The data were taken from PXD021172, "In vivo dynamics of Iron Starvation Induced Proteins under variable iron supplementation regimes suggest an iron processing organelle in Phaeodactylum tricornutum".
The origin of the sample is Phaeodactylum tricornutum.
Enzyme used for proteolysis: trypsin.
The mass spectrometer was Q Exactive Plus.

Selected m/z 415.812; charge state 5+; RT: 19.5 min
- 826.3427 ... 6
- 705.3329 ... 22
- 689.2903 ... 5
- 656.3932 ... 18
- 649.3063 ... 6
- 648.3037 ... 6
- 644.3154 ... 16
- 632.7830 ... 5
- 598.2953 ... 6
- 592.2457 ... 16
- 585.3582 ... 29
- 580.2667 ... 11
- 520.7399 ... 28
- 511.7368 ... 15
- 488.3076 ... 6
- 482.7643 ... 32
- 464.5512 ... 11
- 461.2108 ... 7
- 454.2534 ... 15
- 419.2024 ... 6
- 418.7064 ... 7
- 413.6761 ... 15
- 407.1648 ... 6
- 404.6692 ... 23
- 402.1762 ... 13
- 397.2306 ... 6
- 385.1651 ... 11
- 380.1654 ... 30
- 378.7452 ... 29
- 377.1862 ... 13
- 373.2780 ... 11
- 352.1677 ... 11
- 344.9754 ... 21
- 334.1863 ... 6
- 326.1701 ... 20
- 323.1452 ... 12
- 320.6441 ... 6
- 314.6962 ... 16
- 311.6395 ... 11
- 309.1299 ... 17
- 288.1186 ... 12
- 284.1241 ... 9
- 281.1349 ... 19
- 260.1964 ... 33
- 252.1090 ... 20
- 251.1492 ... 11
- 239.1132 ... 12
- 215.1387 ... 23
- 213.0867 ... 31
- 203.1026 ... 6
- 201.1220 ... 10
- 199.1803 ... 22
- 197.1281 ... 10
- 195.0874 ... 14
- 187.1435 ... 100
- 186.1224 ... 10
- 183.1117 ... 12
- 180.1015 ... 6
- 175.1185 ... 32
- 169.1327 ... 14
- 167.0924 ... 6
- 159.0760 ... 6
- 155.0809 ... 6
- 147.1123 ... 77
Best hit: TIHTYHTEGAGGGHAPDIIK
How sure: 0.99
Monoisotopic mass: 2074.0232 Da
Species: Phaeodactylum tricornutum
Precursor neutral mass: 2074.024 Da
Ion assignments: y3²⁺ (187.1435); y1 (147.1123); y2 (260.1964); y10²⁺ (482.7643); PD internal (213.0867); y5 (585.3582); b9²⁺ (520.7399); b2 (215.1387); PDI internal (326.1701); GGH internal (252.1090); y6 (656.3932); GGGH internal (309.1299); b9-H2O²⁺ (511.7368); y9²⁺ (454.2534); GH internal (195.0874); HTY internal (402.1762); b6²⁺ (377.1862); HT internal (239.1132); TEG internal (288.1186); GGHA internal (323.1452); IH internal (251.1492); y3 (373.2780); b2-H2O (197.1281); APD internal (284.1241); b7-H2O²⁺ (418.7064); GH-CO internal (167.0924); b5-H2O (598.2953); y7²⁺ (397.2306); y4 (488.3076); b3-H2O (334.1863); b13-H2O²⁺ (632.7830)